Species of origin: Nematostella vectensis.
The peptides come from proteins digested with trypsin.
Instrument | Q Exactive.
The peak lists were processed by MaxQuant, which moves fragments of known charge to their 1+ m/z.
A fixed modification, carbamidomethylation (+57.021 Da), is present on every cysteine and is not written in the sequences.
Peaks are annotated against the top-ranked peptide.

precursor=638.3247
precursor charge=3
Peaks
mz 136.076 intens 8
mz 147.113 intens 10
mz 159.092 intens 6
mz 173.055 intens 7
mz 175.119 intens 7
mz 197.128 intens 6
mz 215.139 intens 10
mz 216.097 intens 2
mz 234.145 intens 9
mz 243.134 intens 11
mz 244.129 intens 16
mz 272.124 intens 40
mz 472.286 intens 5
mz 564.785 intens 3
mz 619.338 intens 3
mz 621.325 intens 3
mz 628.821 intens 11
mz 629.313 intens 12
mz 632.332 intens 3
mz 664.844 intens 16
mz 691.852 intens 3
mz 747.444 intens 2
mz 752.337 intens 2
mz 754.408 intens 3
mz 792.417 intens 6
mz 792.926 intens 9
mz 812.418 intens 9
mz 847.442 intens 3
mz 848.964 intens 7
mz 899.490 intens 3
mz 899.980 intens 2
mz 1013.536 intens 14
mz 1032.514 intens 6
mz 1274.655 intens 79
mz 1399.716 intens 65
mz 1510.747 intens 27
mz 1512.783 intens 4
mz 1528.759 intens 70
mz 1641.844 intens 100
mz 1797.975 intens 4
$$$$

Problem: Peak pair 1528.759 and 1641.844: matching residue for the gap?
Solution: Delta = 113.085; match: leucine or isoleucine (L/I) (residue mass 113.084).

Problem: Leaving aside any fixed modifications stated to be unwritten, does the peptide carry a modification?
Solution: Modifications to report: none.

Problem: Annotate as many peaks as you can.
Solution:
mz,ion
147.113,y1
234.145,y2
619.338,y6
1013.536,y9
564.785,y10(2+)
621.325,y11(2+)
664.844,y12(2+)
1399.716,y13
1528.759,y14
1641.844,y15
173.055,b2
272.124,b3
691.852,y13-NH3(2+)
1510.747,y14-H2O
812.418,y15-H2O(2+)
244.129,a3
215.139,int IE-CO
216.097,int QS
243.134,int IE

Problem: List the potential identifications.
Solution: DGVIEASIDHEKGTVQSK
Probability: 99%
Runners-up: none in contention

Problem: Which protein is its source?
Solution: 26S proteasome regulatory subunit RPN3 (NEMVEDRAFT_v1g233482, A7SQQ7), residues 406 to 423.

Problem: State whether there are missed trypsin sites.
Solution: 1: after K12.